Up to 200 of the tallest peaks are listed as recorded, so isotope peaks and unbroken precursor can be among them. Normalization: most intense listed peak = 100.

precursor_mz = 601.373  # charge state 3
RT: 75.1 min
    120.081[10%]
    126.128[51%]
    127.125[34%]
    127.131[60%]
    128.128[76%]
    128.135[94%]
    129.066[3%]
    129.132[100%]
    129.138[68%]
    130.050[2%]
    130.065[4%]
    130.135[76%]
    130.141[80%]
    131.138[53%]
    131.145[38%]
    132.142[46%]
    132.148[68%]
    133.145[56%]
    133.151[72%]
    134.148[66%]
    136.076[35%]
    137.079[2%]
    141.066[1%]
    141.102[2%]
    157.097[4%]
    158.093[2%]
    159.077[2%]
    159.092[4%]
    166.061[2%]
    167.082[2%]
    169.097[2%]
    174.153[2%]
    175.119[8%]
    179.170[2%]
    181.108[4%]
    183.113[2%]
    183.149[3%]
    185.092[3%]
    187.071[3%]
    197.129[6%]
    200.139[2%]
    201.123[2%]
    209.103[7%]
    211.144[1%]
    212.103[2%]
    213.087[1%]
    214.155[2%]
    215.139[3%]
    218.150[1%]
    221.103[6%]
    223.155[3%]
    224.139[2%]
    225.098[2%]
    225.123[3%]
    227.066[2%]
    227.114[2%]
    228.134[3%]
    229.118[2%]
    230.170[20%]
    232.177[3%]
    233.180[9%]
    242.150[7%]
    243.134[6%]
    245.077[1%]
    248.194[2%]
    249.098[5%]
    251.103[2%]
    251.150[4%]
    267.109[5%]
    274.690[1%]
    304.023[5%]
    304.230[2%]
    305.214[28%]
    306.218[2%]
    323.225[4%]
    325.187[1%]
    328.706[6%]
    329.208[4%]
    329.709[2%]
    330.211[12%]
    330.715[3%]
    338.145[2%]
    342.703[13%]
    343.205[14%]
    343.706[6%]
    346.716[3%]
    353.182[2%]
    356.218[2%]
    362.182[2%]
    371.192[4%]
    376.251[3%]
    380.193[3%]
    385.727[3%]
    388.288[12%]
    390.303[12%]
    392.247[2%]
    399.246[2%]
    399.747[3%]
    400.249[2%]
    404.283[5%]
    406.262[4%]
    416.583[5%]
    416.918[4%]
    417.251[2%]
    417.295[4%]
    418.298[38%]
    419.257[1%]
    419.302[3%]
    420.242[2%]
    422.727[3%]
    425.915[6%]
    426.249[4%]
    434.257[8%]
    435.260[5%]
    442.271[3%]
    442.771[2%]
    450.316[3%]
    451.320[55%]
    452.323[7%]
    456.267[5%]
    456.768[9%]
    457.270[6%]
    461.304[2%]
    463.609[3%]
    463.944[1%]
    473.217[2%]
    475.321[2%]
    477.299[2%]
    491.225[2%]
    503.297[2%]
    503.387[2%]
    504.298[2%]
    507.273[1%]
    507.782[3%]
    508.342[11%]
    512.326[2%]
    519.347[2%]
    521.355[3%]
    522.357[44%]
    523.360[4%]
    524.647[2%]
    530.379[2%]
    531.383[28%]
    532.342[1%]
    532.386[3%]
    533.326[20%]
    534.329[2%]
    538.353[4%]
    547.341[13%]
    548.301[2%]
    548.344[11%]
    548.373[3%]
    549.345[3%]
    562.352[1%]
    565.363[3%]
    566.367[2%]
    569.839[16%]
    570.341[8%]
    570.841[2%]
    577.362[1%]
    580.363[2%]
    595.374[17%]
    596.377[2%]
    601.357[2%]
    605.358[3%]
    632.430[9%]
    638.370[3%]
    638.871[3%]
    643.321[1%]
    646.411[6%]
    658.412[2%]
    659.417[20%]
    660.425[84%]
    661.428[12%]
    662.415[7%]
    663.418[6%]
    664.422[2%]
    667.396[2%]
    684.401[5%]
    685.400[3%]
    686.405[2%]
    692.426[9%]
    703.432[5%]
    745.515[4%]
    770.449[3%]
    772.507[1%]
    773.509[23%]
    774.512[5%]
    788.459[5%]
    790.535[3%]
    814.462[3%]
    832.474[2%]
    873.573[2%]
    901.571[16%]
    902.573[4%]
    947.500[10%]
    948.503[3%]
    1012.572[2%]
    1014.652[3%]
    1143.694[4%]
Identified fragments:
y1: 451.320
y2: 522.357
y3: 659.417
y3^2: 330.211
y4: 788.459
b1: 418.298
b2: 531.383
b3: 660.425
b4: 773.509
b5: 901.571
b6: 1014.652
b7: 1143.694
y4-H2O: 770.449
y4-H2O^2: 385.727
y5-H2O^2: 442.271
y6-NH3: 1012.572
y9-NH3^2: 684.401
b9-H2O^2: 667.396
a1: 390.303
a2: 503.387
a3: 632.430
a4: 745.515
a5: 873.573
precursor-H2O^3: 595.374
internal HA-CO: 181.108
internal HA: 209.103
internal IQ-CO: 214.155
internal LE-CO: 215.139
internal LE-H2O: 225.123
internal IQ: 242.150
internal LE: 243.134
internal EH-H2O: 249.098
internal EH: 267.109
internal EHA: 338.145
internal EIQ-H2O: 353.182
internal LEI: 356.218
internal LEH-H2O: 362.182
internal EIQ: 371.192
internal LEH: 380.193
whole tag: 305.214
tag reporter: 126.128
tag reporter: 127.125
tag reporter: 127.131
tag reporter: 128.128
tag reporter: 128.135
tag reporter: 129.132
tag reporter: 129.138
tag reporter: 130.135
tag reporter: 130.141
tag reporter: 131.138
tag reporter: 131.145
tag reporter: 132.142
tag reporter: 132.148
tag reporter: 133.145
tag reporter: 133.151
tag reporter: 134.148
whole tag 13C: 306.218
y3^2 13C: 330.715
b1 13C: 419.302
y5-H2O^2 13C: 442.771
y1 13C: 452.323
y2 13C: 523.360
b2 13C: 532.386
b3 13C: 661.428
b4 13C: 774.512
b5 13C: 902.573
Sequence: [TMTpro]-LLEIQLEHAK[TMTpro] (near certain)
Modified residues: a TMTpro tag on the N-terminus and a TMTpro tag on K10
Theoretical neutral mass: 1801.0959 Da
Protein: Electrogenic aspartate/glutamate antiporter SLC25A13, mitochondrial (Slc25a13, F1LZW6)
Observed mass: 1801.097 Da
Specificity: one end was not made by the enzyme
Order not fixed by the main ion series: none

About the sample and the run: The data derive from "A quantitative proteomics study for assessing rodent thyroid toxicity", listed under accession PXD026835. The sample was obtained from Rattus norvegicus. Sample conditions: strain: Wistar (RjHan:WI), male; material: liver; fraction: 2. The proteins had been digested by trypsin. The fragmentation method was HCD, and the measurements were made on Q Exactive HF.